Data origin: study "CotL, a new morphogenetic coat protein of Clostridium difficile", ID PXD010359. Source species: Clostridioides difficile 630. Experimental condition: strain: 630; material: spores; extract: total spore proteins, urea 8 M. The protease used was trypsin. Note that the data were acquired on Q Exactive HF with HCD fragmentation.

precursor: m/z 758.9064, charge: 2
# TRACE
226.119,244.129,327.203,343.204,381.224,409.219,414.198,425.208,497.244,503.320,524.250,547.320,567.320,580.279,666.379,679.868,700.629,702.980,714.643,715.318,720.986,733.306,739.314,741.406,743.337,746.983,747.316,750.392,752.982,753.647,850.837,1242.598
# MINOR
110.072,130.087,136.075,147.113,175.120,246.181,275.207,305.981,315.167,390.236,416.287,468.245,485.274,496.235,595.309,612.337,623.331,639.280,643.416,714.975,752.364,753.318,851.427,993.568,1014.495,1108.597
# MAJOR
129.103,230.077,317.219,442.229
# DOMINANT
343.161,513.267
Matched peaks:
| m/z | ion |
|---|---|
| 147.113 | y1 |
| 275.207 | y2 |
| 390.236 | y3 |
| 503.320 | y4 |
| 666.379 | y5 |
| 993.568 | y8 |
| 1108.597 | y9 |
| 623.331 | y10 2+ |
| 679.868 | y11 2+ |
| 409.219 | b4 |
| 524.250 | b5 |
| 639.280 | b6 |
| 752.364 | b7 |
| 851.427 | b8 |
| 1014.495 | b9 |
| 1242.598 | b11 |
| 129.103 | y1-H2O |
| 130.087 | y1-NH3 |
| 381.224 | a4 |
| 750.392 | precursor-NH3 2+ |
| 110.072 | immonium H |
| 136.075 | immonium Y |
Rank 1: TGIHDDIVYIDKK
Estimated confidence: high
Modified residues: none
Chemical formula: C68H109N17O22
Monoisotopic mass: 1515.7933 Da
Error: +3.3 ppm
Share of listed intensity explained: 30%
Bonds covered: 11 of 12
Source protein: DNA gyrase subunit B (gyrB, Q18C89)
Organism: Clostridioides difficile